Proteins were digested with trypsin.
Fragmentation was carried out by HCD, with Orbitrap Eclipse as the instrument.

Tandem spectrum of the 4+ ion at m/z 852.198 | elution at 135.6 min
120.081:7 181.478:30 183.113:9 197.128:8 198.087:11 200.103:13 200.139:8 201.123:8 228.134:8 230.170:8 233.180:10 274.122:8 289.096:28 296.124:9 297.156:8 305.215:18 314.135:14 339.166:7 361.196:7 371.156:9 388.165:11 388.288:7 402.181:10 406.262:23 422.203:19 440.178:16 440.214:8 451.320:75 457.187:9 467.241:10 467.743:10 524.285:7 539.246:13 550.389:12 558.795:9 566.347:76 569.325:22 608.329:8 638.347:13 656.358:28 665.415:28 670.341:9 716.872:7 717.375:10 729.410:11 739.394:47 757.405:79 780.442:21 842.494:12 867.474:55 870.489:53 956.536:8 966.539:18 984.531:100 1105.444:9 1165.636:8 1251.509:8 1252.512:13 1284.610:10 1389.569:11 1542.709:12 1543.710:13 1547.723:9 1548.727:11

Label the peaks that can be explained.
SL-H2O internal 183.113 | AQ internal 200.103 | IN-CO internal 200.139 | SL internal 201.123 | IN internal 228.134 | IC[Carbamidomethyl] internal 274.122 | C[Carbamidomethyl]Q internal 289.096 | PTD-H2O internal 296.124 | whole tag 305.215 | PTD internal 314.135 | PTDG internal 371.156 | C[Carbamidomethyl]QV internal 388.165 | IC[Carbamidomethyl]Q internal 402.181 | b1 406.262 | y1 451.320 | y2 566.347 | b2 569.325 | b3-H2O 638.347 | b3 656.358 | y3 665.415 | a4 729.410 | b4-H2O 739.394 | b4 757.405 | y4 780.442 | a5 842.494 | y5 867.474 | b5 870.489 | a6 956.536 | y6 966.539 | b6 984.531 | y8 1165.636

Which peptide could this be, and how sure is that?
[TMTpro]-TYSTINPTDGSVIC[Carbamidomethyl]QVSLAQVSDVDK[TMTpro], probability 0.99

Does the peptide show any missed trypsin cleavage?
No missed sites.

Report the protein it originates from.
Cytosolic 10-formyltetrahydrofolate dehydrogenase (Aldh1l1, Q8R0Y6, Mus musculus), residues 438 to 463.